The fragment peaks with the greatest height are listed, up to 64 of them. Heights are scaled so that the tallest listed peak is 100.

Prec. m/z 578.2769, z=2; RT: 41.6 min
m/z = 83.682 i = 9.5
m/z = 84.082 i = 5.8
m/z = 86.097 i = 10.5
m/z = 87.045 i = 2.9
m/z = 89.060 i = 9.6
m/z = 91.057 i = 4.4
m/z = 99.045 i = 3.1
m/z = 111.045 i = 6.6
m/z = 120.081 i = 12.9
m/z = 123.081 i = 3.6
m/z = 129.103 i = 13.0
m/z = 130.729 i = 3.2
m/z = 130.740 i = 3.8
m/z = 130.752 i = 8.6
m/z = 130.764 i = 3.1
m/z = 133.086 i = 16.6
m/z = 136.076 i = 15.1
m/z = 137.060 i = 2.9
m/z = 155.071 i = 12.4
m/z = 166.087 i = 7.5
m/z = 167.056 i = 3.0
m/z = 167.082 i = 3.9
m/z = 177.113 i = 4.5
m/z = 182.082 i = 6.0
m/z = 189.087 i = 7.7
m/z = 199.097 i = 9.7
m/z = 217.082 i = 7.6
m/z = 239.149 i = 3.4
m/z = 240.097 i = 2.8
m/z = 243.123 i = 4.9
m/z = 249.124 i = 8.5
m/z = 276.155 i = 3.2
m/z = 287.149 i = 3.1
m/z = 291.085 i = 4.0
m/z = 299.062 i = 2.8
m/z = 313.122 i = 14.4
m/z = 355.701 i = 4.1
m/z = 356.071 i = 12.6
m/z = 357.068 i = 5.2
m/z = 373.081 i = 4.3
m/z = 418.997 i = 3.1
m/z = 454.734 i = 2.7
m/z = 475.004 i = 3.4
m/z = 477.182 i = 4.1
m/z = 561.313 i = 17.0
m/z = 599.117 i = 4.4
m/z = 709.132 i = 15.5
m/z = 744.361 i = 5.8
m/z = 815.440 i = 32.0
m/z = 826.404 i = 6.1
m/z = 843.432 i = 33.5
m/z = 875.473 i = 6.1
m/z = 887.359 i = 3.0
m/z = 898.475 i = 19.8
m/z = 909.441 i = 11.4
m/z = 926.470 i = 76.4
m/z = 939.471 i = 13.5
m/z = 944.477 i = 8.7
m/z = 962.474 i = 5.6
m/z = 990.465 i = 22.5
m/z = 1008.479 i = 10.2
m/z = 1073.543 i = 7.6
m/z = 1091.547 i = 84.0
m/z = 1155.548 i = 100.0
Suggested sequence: SEKRENVM(ox)F
Estimated confidence: firm, 99%
Explained intensity: 48%
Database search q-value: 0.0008
Protein: Monoacylglycerol lipase ABHD2 (ABHD2, P08910)
Measured neutral mass: 1154.539 Da
Stretches of unproven order: S1-E2, K3-N6
Interpreted peaks: 166.087 y1; 313.122 y2; 939.471 y7; 217.082 b2; 744.361 b6; 843.432 b7; 990.465 b8; 249.124 y2-CH4SO; 875.473 y7-CH4SO; 826.404 b7-NH3; 926.470 b8-CH4SO; 189.087 a2; 815.440 a7; 962.474 a8; 1155.548 prec; 84.082 immonium K-NH3; 120.081 immonium F

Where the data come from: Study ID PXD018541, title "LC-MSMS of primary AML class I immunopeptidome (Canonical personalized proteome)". Taxon: Homo sapiens. About 98 million thawed leukemic blasts were snap-frozen. MHC class I peptides were immunopurified and analysed by label-free LC-MS/MS on a Q Exactive HF, mostly in two technical replicates per sample. The experiment did not involve protease digestion of the sample. Instrument for these spectra: Q Exactive HF.